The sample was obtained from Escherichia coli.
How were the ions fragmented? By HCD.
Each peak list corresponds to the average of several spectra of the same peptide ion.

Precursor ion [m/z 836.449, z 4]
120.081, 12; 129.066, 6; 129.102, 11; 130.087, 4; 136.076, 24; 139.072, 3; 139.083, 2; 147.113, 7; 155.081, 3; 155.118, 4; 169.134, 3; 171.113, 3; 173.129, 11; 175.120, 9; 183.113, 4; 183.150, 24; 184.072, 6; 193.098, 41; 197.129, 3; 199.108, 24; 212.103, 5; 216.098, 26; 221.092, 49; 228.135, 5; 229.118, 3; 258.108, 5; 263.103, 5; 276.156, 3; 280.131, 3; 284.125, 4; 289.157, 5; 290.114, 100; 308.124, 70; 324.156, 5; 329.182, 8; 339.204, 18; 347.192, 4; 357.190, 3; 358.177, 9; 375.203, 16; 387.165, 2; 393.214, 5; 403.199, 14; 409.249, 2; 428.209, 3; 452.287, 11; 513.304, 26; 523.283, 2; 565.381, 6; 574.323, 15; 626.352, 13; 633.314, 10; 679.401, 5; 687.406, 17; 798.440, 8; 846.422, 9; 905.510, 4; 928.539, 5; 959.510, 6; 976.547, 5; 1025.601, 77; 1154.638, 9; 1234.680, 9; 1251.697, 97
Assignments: 147.113 (y1 +K), 276.156 (y2 +E), 347.192 (y3 +A), 574.323 (y5 +LN), 687.406 (y6 +L), 1025.601 (y9 +PIQ), 513.304 (y9 2+), 1154.638 (y10 +E), 1251.697 (y11 +P), 626.352 (y11 2+), 129.102 (y1-H2O), 130.087 (y1-NH3), 329.182 (y3-H2O), 798.440 (y7-NH3), 1234.680 (y11-NH3), 197.129 (b2-H2O), 290.114 (internal-GYS-H2O), 308.124 (internal-GYS), 324.156 (internal-PEP), 339.204 (internal-PIQ), 428.209 (internal-LNAE), 452.287 (internal-PIQL), 120.081 (Imm-F), 136.076 (Imm-Y)
Proposed peptide: TLRDWGVDVFTVPGKGYSLPEPIQLLNAEK - 90%
Order taken from the database: T1-L19, P22-Q24, L26-N27